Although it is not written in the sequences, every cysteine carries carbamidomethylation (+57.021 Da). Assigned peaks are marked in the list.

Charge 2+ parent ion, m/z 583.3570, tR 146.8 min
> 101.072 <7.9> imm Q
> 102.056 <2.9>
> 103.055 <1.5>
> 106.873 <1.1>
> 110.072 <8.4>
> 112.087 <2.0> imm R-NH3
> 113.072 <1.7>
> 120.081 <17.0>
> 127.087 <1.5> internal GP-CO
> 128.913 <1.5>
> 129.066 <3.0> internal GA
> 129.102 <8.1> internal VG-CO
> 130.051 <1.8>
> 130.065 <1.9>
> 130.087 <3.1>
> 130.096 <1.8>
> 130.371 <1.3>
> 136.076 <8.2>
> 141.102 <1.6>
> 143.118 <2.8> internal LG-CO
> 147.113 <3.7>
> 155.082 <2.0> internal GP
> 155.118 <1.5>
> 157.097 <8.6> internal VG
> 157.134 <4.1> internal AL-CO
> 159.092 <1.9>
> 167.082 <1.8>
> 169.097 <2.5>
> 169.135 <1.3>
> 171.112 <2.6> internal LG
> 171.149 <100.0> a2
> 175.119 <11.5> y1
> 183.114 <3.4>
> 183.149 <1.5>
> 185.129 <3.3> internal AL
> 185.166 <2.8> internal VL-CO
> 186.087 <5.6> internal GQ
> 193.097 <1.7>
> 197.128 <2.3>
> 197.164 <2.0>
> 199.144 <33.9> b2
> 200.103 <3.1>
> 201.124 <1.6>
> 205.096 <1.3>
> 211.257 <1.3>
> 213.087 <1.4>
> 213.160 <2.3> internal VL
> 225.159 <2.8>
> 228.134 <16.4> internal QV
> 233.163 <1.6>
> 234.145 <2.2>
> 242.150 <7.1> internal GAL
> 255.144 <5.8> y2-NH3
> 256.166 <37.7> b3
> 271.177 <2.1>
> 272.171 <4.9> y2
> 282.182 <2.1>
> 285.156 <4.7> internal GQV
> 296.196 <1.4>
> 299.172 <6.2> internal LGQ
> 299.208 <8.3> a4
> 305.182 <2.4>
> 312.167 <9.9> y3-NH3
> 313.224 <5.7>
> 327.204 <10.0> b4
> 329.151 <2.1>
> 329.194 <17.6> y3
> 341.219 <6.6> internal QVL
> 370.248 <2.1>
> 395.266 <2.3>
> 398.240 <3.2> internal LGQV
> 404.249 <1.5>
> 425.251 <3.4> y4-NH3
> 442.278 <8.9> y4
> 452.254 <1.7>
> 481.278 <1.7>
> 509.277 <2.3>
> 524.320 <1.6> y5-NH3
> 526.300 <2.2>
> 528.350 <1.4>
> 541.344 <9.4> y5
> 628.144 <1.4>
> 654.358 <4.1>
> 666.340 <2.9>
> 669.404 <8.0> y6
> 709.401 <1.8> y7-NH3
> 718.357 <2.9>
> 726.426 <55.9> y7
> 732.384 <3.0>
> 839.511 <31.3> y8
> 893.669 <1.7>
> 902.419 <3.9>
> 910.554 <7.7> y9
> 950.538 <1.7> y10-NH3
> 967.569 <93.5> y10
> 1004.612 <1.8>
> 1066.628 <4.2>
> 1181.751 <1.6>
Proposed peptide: VVGALGQVLGPR (high)
Modifications: none
Molecular formula: C52H92N16O14
Precursor mass error: +1.3 ppm
Explained intensity: 79%
Bond coverage: 10 of 11
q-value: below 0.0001
Protein: Large ribosomal subunit protein uL1 (rplA, Q7WRE2)
Position in protein: 123-134
Taxon: Bordetella bronchiseptica
Observed mass: 1164.699 Da

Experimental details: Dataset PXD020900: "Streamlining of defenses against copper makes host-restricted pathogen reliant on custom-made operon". The biological material was derived from Bordetella bronchiseptica. Digestion enzyme: trypsin. Spectrometer: Q Exactive.